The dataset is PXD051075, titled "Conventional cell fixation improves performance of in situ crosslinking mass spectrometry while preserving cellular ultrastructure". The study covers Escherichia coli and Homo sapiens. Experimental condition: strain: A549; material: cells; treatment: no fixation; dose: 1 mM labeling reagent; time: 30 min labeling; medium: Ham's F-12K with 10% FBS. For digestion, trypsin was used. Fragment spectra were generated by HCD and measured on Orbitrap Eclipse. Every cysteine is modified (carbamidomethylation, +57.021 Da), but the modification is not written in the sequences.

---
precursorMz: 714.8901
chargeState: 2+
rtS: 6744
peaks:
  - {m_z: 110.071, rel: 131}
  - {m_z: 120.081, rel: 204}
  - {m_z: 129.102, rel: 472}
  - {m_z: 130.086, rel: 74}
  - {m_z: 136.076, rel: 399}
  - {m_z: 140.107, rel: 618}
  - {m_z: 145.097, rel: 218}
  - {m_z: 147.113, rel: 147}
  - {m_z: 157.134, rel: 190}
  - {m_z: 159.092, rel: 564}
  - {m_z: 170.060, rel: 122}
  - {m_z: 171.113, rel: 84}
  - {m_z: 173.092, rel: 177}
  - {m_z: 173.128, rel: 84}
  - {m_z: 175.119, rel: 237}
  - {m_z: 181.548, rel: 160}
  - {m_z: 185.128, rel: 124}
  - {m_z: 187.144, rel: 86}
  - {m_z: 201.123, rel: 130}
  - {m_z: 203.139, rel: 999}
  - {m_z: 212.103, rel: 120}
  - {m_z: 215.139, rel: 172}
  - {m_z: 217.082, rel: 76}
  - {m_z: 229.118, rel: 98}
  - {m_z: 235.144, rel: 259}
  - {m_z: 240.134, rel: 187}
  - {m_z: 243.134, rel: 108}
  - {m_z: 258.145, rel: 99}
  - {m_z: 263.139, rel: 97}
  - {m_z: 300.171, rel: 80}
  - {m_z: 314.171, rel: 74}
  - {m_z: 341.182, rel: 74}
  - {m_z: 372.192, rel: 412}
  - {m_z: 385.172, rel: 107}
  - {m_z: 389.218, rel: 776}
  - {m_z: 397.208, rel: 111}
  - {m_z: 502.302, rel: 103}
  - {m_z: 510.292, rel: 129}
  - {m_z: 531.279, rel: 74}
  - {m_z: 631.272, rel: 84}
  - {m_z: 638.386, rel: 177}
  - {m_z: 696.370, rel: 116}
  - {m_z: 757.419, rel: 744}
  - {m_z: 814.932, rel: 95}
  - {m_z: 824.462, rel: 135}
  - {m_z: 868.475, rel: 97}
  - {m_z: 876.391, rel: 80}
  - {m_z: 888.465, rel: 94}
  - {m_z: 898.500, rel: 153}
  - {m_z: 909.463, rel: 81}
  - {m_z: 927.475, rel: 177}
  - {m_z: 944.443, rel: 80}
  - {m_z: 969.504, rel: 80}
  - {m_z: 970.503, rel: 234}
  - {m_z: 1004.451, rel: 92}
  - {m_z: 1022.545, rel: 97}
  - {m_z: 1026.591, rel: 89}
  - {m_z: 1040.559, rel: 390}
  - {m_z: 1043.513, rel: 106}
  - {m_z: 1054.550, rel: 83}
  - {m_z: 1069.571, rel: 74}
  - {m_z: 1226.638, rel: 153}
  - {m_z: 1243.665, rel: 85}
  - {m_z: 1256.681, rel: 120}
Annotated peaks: no ion series assigned
Rank 1: not identified